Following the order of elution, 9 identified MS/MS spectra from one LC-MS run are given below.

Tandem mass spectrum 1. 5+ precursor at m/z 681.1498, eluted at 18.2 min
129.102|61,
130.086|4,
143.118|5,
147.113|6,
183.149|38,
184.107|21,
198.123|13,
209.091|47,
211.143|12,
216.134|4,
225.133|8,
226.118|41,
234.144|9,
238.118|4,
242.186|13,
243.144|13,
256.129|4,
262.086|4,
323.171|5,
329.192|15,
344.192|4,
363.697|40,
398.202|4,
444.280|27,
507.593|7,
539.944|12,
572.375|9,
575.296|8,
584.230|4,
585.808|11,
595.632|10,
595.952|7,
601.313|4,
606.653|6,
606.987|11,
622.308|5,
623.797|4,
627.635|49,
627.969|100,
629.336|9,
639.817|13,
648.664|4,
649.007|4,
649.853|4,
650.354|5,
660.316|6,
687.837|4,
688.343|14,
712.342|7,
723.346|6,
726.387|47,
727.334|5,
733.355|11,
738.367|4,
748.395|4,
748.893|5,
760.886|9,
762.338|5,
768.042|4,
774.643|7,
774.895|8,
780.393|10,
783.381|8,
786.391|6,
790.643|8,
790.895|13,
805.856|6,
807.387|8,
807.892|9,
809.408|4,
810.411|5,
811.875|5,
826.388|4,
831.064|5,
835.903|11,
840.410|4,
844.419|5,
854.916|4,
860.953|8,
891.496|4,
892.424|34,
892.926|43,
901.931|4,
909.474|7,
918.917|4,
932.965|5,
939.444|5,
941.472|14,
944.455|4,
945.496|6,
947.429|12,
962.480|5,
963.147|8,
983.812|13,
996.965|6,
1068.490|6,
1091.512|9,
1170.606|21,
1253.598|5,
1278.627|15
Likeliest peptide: NKPITNSKLHEEEPPQNM[+15.9949]KPQSGNDKPLSK, high
Order not shown by the fragments: N1-K2, P3-I4, T5-K8, L9-E13, N17-M18, P20-Q21, S22-D25, P27-L28
Fragment ions: y1-H2O 129.102, y1-NH3 130.086, y1 147.113, y2-H2O 216.134, b2-H2O 225.133, b2-NH3 226.118, y2 234.144, b2 243.144, b3-NH3 323.171, y4 444.280, b13³⁺ 507.593, b14³⁺ 539.944, y5 572.375, y11²⁺ 585.808, y16³⁺ 595.632, y12²⁺ 649.853, b6-H2O 650.354, int. PPQNM[+15.9949]K 712.342, b7-NH3 738.367, y14-CH4SO²⁺ 748.395, y14-CH4SO²⁺ iso1 748.893, b13²⁺ 760.886, y14²⁺ 780.393, b14²⁺ 809.408, y15-NH3²⁺ 835.903, y22³⁺ 840.410, y15²⁺ 844.419, y17-CH4SO²⁺ 909.474, y17-NH3²⁺ 932.965, y17²⁺ 941.472, y9 945.496, y26³⁺ 983.812, y11 1170.606

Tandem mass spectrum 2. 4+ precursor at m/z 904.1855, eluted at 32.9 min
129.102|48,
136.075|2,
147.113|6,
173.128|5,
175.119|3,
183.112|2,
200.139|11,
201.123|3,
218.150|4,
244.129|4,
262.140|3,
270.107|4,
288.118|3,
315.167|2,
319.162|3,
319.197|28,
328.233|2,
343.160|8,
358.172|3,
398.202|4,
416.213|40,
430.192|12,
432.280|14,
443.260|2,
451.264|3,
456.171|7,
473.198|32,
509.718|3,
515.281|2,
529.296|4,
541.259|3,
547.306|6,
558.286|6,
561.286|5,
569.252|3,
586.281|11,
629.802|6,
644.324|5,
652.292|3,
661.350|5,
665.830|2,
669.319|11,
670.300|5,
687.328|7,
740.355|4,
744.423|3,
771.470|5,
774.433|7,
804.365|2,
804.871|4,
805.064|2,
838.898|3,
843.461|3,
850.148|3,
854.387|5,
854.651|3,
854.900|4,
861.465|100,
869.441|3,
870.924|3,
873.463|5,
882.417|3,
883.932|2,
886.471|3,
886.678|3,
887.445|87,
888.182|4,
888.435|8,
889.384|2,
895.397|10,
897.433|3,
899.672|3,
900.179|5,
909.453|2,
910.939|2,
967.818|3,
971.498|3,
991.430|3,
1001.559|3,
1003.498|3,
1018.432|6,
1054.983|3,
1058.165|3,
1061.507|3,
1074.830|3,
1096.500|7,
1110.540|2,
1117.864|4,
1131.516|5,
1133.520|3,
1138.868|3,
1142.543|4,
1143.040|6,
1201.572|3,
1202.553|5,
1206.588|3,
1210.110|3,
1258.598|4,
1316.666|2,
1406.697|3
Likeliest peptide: AKKDDTDDEIAKYDGKWEVEEM[+15.9949]KESKLPGDK, very high
Order not shown by the fragments: A1-K2, T6-D8, Y13-D14, G15-K16, W17-E18, V19-M22, S25-K26
Fragment ions: y1-H2O 129.102, Y immonium 136.075, y1 147.113, b2-NH3 183.112, b2 200.139, y2-H2O 244.129, y2 262.140, int. PGD 270.107, y3 319.162, b3 328.233, y4-H2O 398.202, y4 416.213, b4 443.260, b9²⁺ 509.718, y5 529.296, b5-NH3 541.259, b5 558.286, b12²⁺ 665.830, y7 744.423, b14²⁺ 804.871, y8 873.463, precursor-CH4SO⁴⁺ 888.182, precursor-CH4SO⁴⁺ iso1 888.435, b8 889.384, b16²⁺ 897.433, precursor-H2O⁴⁺ 899.672, y15²⁺ 910.939, y17-CH4SO²⁺ 971.498, y9 1001.559, y17²⁺ 1003.498, b9 1018.432, b18²⁺ 1054.983, y19-CH4SO²⁺ 1110.540, b10 1131.516, y29³⁺ 1138.868, y19²⁺ 1142.543, y19²⁺ iso1 1143.040, b11 1202.553, y20²⁺ 1206.588

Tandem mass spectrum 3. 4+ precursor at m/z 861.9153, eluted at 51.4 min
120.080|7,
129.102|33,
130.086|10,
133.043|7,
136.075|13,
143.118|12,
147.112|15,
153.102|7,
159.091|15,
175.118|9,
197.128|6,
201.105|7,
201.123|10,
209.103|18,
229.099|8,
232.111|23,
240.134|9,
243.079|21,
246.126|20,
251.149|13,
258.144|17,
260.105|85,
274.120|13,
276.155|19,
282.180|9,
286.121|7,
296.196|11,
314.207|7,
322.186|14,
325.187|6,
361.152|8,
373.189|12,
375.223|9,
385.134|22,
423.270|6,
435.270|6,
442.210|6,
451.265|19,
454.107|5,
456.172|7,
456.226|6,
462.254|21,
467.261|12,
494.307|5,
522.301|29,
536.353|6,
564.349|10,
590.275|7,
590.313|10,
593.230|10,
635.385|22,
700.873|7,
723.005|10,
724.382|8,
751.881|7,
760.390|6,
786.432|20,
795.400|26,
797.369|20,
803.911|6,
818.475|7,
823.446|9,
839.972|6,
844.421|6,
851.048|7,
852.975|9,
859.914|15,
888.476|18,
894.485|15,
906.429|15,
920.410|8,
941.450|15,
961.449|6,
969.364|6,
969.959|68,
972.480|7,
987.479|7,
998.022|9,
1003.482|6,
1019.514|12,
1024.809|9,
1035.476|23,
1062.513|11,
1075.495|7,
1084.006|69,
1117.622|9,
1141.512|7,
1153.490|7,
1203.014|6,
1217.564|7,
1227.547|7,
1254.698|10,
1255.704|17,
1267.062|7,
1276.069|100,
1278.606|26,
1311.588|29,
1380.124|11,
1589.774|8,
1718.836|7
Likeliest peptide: VC[+57.0215]ISILHAPGDDPMGYESSAERWSPVQSVEK, very high
Order not shown by the fragments: V1-C2, S4-L6, G10-D11, S19-S24, P25-V26
Fragment ions: y1-H2O 129.102, y1-NH3 130.086, C(cam) immonium 133.043, Y immonium 136.075, y1 147.112, W immonium 159.091, int. PV 197.128, int. PM-CO 201.105, int. IS 201.123, int. HA 209.103, int. PM 229.099, a2 232.111, int. C[+57.0215]I-CO 246.126, int. LH 251.149, y2-H2O 258.144, b2 260.105, int. C[+57.0215]I 274.120, y2 276.155, int. PMG 286.121, int. ISI-H2O 296.196, int. ISI 314.207, int. LHA 322.186, int. PVQ 325.187, int. C[+57.0215]IS 361.152, b3 373.189, y3 375.223, int. PGDD 385.134, int. ILHA 435.270, b4-H2O 442.210, int. SILH 451.265, y4 462.254, y5 590.313, y19³⁺ 723.005, y13²⁺ 751.881, y7 786.432, y14²⁺ 795.400, b7 823.446, y23³⁺ 851.048, y15²⁺ 859.914, b8 894.485, y25³⁺ 920.410, y16²⁺ 941.450, y17-NH3²⁺ 961.449, y17²⁺ 969.959, y28³⁺ 1024.809, y18²⁺ 1035.476, y29³⁺ 1062.513, y19-NH3²⁺ 1075.495, y19²⁺ 1084.006, y20²⁺ 1141.512, y22²⁺ 1227.547, y23-H2O²⁺ 1267.062, y23²⁺ 1276.069, b12 1278.606, y24²⁺ 1311.588, y25²⁺ 1380.124, y14 1589.774, y15 1718.836

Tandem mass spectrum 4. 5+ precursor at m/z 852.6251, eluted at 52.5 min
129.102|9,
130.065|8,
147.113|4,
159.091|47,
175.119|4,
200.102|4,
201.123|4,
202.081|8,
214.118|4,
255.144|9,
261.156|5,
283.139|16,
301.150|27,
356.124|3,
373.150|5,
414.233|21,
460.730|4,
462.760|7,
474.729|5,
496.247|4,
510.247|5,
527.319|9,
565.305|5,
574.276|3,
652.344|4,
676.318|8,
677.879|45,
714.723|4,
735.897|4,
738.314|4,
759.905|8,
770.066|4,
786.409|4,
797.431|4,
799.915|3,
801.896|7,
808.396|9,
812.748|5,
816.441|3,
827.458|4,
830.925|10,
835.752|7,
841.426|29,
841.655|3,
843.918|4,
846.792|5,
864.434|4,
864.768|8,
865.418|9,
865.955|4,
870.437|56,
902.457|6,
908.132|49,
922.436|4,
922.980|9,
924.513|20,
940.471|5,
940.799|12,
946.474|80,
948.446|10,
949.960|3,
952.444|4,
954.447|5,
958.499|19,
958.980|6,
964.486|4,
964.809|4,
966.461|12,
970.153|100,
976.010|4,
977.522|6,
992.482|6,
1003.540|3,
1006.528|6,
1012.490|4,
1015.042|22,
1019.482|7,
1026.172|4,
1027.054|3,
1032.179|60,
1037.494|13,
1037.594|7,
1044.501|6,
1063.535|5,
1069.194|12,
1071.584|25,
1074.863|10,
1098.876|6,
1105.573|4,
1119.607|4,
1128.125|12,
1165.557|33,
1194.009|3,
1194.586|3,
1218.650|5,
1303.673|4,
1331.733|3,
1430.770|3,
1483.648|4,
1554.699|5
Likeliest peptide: [+43.0058]-AVTLHDQGTAQWADLSSQFYLREEDIGKNRAEVSQPR, high
Order not shown by the fragments: A1-V2, T3-H5, D6-Q7, S17-R22, E24-D25, I26-R30, A31-P36
Fragment ions: W immonium 159.091, y1 175.119, int. AQ 200.102, int. VT 201.123, b2 214.118, y2-NH3 255.144, int. TAQ-H2O 283.139, int. TAQ 301.150, int. WAD 373.150, int. DIGK 414.233, b9-H2O²⁺ 474.729, b10-H2O²⁺ 510.247, b5 565.305, b11-H2O²⁺ 574.276, b12²⁺ 676.318, y12²⁺ 677.879, y7 786.409, y14²⁺ 799.915, b7 808.396, y21³⁺ 841.426, y15²⁺ 864.434, b8 865.418, y22³⁺ 870.437, y23³⁺ 908.132, y24³⁺ 946.474, b9-H2O 948.446, b9 966.461, y25³⁺ 970.153, b10-H2O 1019.482, y26³⁺ 1032.179, b10 1037.494, y27³⁺ 1074.863, b11 1165.557

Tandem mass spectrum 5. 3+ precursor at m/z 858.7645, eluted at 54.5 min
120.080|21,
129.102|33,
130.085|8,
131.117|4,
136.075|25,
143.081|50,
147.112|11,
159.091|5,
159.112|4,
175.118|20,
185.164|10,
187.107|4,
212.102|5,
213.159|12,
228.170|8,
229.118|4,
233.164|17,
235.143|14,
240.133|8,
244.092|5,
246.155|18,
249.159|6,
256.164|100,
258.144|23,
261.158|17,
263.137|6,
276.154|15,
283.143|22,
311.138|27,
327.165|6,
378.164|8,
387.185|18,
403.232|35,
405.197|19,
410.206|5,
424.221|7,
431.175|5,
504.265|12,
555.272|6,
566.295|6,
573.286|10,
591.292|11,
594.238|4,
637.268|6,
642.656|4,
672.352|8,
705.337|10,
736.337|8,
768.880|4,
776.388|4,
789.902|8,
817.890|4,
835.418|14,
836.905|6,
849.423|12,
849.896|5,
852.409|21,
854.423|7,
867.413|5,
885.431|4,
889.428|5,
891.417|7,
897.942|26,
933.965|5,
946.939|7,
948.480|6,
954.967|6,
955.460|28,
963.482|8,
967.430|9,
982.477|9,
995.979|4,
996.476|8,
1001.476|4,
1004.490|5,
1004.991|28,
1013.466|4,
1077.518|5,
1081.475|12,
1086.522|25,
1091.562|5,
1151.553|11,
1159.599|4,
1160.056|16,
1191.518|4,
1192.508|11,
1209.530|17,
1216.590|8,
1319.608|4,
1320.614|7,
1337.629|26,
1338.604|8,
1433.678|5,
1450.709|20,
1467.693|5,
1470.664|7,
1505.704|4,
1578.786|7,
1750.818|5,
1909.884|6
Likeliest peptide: [+43.0058]-VLFYVDSEKLKQNDFNSVEEK, very high
Order not shown by the fragments: none
Fragment ions: F immonium 120.080, y1-H2O 129.102, y1-NH3 130.085, Y immonium 136.075, b1 143.081, y1 147.112, int. SV-CO 159.112, int. SV 187.107, a2 228.170, int. VE 229.118, int. LF-CO 233.164, int. YV-CO 235.143, b2 256.164, y2-H2O 258.144, int. LF 261.158, int. YV 263.137, y2 276.154, int. FY-CO 283.143, int. FY 311.138, int. YVD 378.164, y3-H2O 387.185, b3 403.232, y3 405.197, int. FYV 410.206, int. LFY 424.221, int. VDSE 431.175, y4 504.265, b4 566.295, y5-H2O 573.286, y5 591.292, y6 705.337, y13²⁺ 789.902, y7 852.409, y14²⁺ 854.423, b7 867.413, y15-NH3²⁺ 889.428, y15²⁺ 897.942, y16-NH3²⁺ 946.939, y16²⁺ 955.460, y8 967.430, y17-H2O²⁺ 995.979, y17-H2O²⁺ iso1 996.476, y17²⁺ 1004.991, y18-H2O²⁺ 1077.518, y9 1081.475, y18²⁺ 1086.522, y19-NH3²⁺ 1151.553, y19²⁺ 1160.056, y10-H2O 1191.518, y10-NH3 1192.508, y10 1209.530, y20²⁺ 1216.590, y11-H2O 1319.608, y11-H2O iso1 1320.614, y11 1337.629, y12-NH3 1433.678, y12 1450.709

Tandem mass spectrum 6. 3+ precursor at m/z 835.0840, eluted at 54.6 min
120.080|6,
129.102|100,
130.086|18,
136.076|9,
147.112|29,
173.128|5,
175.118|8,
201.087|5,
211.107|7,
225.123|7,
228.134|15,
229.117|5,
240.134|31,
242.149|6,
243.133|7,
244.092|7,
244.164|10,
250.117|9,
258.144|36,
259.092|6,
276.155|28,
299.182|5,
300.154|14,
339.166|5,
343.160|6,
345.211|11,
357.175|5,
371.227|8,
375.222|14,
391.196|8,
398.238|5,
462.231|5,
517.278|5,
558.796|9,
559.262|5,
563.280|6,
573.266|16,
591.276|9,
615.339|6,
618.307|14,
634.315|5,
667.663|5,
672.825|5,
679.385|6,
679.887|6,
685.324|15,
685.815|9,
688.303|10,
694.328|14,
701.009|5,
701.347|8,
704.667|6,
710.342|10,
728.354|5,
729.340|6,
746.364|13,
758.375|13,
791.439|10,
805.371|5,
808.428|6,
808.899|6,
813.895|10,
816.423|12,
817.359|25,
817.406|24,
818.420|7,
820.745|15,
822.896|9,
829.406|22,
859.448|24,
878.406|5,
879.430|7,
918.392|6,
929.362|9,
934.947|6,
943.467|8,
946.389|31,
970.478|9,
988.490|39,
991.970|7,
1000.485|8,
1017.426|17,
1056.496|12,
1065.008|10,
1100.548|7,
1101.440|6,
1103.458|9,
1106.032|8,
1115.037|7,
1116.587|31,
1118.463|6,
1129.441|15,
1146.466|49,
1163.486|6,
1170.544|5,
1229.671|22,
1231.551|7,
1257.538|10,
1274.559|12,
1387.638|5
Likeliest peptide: [+43.0058]-VREMEEEAEKLKELQNEVEK, very high
Order not shown by the fragments: V1-R2, E3-M4
Fragment ions: y1-H2O 129.102, y1-NH3 130.086, y1 147.112, int. EA 201.087, int. EV-H2O 211.107, int. EL-H2O 225.123, int. EV 229.117, int. LQ 242.149, int. EL 243.133, int. NE 244.092, y2-H2O 258.144, int. EE 259.092, y2 276.155, b2 299.182, int. NEV 343.160, int. EKL 371.227, y3 375.222, y9²⁺ 558.796, b4 559.262, y10²⁺ 615.339, y5 618.307, y11²⁺ 679.385, y11²⁺ iso1 679.887, b11-H2O²⁺ 685.324, b11-NH3²⁺ 685.815, b5 688.303, b11²⁺ 694.328, y6-H2O 728.354, y6-NH3 729.340, y6 746.364, b12²⁺ 758.375, b13-H2O²⁺ 813.895, b13²⁺ 822.896, precursor-NH3³⁺ 829.406, y7 859.448, b14²⁺ 879.430, a7 918.392, b7-NH3 929.362, b15-NH3²⁺ 934.947, b15²⁺ 943.467, b7 946.389, y8-H2O 970.478, y8 988.490, b16-NH3²⁺ 991.970, b16²⁺ 1000.485, b8 1017.426, b17-NH3²⁺ 1056.496, b17²⁺ 1065.008, b18-NH3²⁺ 1106.032, y9 1116.587, b9-NH3 1129.441, b9 1146.466, b19-NH3²⁺ 1170.544, y10 1229.671, b10-NH3 1257.538, b10 1274.559, b11 1387.638

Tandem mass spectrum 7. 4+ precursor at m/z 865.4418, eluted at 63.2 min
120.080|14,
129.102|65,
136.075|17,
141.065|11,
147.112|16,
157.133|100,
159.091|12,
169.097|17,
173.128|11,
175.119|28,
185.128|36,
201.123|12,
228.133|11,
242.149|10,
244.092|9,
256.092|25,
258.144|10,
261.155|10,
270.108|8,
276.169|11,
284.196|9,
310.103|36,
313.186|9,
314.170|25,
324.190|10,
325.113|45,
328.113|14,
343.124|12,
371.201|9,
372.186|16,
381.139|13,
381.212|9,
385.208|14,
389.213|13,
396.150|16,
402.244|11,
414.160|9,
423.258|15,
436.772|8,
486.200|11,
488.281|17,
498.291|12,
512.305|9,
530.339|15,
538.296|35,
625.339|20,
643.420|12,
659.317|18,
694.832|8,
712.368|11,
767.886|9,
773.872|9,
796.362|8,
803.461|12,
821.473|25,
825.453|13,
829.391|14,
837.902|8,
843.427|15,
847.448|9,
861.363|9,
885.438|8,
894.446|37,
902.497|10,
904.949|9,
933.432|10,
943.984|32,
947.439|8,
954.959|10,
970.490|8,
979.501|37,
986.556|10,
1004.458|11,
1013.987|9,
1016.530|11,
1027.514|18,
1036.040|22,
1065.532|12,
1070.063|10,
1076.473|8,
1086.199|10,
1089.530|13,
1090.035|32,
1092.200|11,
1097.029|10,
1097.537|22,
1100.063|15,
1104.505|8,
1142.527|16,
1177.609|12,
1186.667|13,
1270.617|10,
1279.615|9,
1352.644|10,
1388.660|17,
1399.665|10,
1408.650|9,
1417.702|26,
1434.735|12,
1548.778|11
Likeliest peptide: AIEALKEFNEDGALAVLQQ[+0.9840]FKDSDLSHVQNK, high; alternatively AIEALKEFNEDGALAVLQ[+0.9840]QFKDSDLSHVQNK, very low
Order not shown by the fragments: A1-I2, K6-E7, E10-D11, S23-D24
Fragment ions, assuming the first: F immonium 120.080, y1-H2O 129.102, y1 147.112, a2 157.133, int. LS-CO 173.128, b2 185.128, int. LS 201.123, int. VQ 228.133, int. LQ 242.149, int. NE 244.092, int. KE 258.144, y2 261.155, int. FK 276.169, int. LAV 284.196, int. GALA 313.186, b3 314.170, y3-H2O 371.201, y3-NH3 372.186, b4 385.208, y3 389.213, y4 488.281, b5 498.291, y5 625.339, b12²⁺ 659.317, b13²⁺ 694.832, y6 712.368, y13²⁺ 773.872, y7 825.453, y14-NH3²⁺ 829.391, y14²⁺ 837.902, y15-H2O²⁺ 885.438, y15²⁺ 894.446, b8 902.497, y16²⁺ 943.984, y17-H2O²⁺ 970.490, y17²⁺ 979.501, b9 1016.530, y9 1027.514, y18²⁺ 1036.040, y29³⁺ 1092.200, y20²⁺ 1100.063, y10 1142.527, y11 1270.617, y24²⁺ 1352.644, b13 1388.660, y25-NH3²⁺ 1408.650, y12 1417.702

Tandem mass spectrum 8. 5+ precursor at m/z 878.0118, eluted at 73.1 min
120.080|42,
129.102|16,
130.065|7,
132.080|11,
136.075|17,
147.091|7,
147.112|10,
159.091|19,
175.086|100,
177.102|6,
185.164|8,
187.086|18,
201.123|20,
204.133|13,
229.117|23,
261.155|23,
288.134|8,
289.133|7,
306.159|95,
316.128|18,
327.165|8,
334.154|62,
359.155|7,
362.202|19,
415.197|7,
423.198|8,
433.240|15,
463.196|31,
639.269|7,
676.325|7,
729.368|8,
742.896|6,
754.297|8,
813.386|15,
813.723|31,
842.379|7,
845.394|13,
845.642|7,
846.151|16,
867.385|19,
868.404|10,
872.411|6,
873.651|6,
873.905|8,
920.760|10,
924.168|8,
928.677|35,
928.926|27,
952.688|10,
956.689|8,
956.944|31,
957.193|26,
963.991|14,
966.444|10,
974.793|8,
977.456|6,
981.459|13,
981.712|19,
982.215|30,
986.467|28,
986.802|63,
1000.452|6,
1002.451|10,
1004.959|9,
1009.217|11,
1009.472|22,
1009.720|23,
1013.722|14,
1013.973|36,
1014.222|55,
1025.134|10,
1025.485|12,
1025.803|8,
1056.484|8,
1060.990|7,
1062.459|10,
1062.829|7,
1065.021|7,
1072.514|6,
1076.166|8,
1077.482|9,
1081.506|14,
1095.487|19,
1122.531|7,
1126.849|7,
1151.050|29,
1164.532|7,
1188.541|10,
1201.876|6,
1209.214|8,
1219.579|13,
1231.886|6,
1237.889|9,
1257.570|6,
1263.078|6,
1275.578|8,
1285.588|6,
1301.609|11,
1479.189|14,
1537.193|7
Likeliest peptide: FWEVISDEHGIDPTGTYHGDSDLQLDRISVYYNEATGGK via the M+1 peak, high
Order not shown by the fragments: F1-W2, V4-H9, G10-D12, P13-G15, T16-Y17, S21-D22, L23-D26, R27-I28, S29-V30, N33-E34
Fragment ions: F immonium 120.080, y1-H2O 129.102, Y immonium 136.075, y1 147.112, W immonium 159.091, y2 204.133, y3 261.155, a2 306.159, b2 334.154, int. EATG 359.155, y4 362.202, int. WEV 415.197, int. HGID 423.198, y5 433.240, b3 463.196, y7 676.325, y13²⁺ 729.368, y22³⁺ 813.386, y22³⁺ iso1 813.723, b15²⁺ 842.379, y17²⁺ 963.991, y27³⁺ 986.467, y27³⁺ iso1 986.802, y9 1002.451, b19-H2O²⁺ 1062.459, y19²⁺ 1065.021, y30³⁺ 1081.506, y20²⁺ 1122.531, y21²⁺ 1151.050, y11 1188.541, y22²⁺ 1219.579, y27²⁺ 1479.189

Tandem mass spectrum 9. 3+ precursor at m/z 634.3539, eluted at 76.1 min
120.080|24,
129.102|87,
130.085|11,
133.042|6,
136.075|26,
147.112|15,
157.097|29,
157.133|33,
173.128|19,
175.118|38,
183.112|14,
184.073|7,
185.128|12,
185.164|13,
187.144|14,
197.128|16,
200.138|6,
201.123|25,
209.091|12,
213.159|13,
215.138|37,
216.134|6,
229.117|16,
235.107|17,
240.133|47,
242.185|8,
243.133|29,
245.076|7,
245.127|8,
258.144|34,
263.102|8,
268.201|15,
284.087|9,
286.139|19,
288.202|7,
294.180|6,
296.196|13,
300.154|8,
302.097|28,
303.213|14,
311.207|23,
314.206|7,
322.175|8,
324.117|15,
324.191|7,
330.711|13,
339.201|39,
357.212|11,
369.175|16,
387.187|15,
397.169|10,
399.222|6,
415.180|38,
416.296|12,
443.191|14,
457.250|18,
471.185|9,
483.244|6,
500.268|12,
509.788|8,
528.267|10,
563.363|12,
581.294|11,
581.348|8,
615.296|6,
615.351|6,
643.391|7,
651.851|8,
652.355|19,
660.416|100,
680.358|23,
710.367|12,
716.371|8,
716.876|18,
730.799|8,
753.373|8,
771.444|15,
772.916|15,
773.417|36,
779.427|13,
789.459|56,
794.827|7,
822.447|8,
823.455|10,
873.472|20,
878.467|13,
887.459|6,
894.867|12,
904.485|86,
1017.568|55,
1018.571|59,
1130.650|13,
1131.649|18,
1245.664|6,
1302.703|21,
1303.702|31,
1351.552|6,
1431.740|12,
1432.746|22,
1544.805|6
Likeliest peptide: [+43.0058]-LTVLEGDILDEPFLKR, very high
Order not shown by the fragments: G6-D7
Fragment ions: F immonium 120.080, a1 129.102, b1 157.097, int. TV-CO 173.128, y1 175.118, int. TV-H2O 183.112, int. VL-CO 185.164, y3-NH3²⁺ 200.138, int. TV 201.123, int. VL 213.159, int. LE-CO 215.138, int. DI 229.117, b2-H2O 240.133, int. LK 242.185, int. LE 243.133, int. DE 245.076, int. PF 245.127, b2 258.144, int. EGD-H2O 284.087, int. GDI 286.139, int. TVL-H2O 296.196, int. LEG 300.154, int. EGD 302.097, y2 303.213, int. TVL 314.206, y5²⁺ 330.711, b3-H2O 339.201, b3 357.212, int. VLEG 399.222, int. LEGD 415.180, y3 416.296, y4 563.363, y5-NH3 643.391, y11²⁺ 651.851, y5 660.416, y12²⁺ 716.371, b7-H2O 753.373, y6-H2O 771.444, y13²⁺ 772.916, y6 789.459, y14²⁺ 822.447, y7-NH3 887.459, y7 904.485, y8 1017.568, y8 iso1 1018.571, y9 1130.650, y9 iso1 1131.649, y11 1302.703, y11 iso1 1303.702, y12 1431.740

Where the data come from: Organism of origin: Homo sapiens. Proteolytic enzyme: trypsin. The spectra were recorded with HCD fragmentation.